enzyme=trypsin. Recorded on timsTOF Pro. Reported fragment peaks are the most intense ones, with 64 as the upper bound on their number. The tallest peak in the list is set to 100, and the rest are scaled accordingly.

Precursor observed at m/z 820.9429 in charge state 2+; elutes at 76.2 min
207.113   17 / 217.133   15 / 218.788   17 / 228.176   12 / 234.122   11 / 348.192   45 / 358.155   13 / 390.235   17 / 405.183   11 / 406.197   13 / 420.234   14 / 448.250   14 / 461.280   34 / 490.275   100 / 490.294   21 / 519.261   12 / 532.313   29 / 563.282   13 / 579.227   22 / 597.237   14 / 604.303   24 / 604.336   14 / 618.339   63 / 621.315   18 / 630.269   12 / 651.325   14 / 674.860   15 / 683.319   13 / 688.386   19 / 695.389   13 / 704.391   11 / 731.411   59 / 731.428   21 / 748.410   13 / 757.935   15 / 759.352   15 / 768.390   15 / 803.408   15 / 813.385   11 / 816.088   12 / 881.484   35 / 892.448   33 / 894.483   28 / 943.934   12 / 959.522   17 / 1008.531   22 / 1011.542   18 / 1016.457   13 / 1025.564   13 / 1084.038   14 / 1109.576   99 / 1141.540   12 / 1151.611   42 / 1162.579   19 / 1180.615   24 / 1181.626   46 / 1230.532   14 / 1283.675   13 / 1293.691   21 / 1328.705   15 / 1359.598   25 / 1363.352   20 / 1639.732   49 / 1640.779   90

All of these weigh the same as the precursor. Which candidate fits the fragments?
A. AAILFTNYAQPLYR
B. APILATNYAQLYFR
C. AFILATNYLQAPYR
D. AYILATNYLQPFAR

Select D (AYILATNYLQPFAR).

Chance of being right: 99%
Fragment ions:
- 207.11: a2
- 348.19: b3
- 461.28: b4
- 490.28: y4
- 532.31: b5
- 618.34: y5
- 695.39: y12-NH3++
- 731.43: y6
- 892.45: b8-H2O
- 894.48: y7
- 1008.53: y8
- 1109.58: y9
- 1151.61: b10
- 1180.62: y10
- 1293.69: y11